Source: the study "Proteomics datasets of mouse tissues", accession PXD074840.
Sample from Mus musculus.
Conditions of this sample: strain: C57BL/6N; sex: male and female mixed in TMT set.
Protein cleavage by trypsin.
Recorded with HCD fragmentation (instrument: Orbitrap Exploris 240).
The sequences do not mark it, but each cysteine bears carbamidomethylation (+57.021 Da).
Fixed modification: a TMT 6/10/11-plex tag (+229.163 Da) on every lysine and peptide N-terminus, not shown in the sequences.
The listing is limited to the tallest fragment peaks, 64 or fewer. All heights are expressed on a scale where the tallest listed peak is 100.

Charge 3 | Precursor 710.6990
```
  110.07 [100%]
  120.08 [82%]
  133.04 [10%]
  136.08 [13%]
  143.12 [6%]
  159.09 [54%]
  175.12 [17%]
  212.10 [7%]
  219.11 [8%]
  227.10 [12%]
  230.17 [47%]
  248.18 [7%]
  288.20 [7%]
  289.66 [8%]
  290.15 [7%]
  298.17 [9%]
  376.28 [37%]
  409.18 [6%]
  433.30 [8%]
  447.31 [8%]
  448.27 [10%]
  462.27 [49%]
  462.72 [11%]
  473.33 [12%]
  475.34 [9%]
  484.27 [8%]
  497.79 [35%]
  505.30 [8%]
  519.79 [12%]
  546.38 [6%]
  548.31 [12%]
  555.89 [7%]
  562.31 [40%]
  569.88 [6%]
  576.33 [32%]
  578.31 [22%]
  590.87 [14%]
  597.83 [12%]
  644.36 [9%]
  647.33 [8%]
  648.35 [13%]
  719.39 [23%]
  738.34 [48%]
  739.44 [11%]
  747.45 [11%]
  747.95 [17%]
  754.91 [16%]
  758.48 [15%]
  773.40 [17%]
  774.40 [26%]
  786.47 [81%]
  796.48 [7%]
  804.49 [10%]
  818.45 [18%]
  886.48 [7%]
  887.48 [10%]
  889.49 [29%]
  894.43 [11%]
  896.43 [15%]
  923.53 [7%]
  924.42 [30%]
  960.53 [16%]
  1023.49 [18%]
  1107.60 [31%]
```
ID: YGQCWVFAAVACTVLR
Posterior probability: 99%
Lower-ranked matches: none
Modified residues: only the fixed ones | Error: -0.1 ppm | Share of listed intensity explained: 40% | Protein: Protein-glutamine gamma-glutamyltransferase 2 (Tgm2, P21981) | Position in protein: 274-289 | Species: Mus musculus
Annotated peaks: 120.08 is F immonium, 133.04 is C(cam) immonium, 136.08 is Y immonium, 159.09 is W immonium, 175.12 is y1, 230.17 is cleaved tag, 288.20 is y2, 290.15 is internal-FAA, 578.31 is b3, 648.35 is y5, 719.39 is y6, 738.34 is b4, 818.45 is y7, 889.49 is y8, 896.43 is a5, 924.42 is b5, 960.53 is y9, 1023.49 is b6, 1107.60 is y10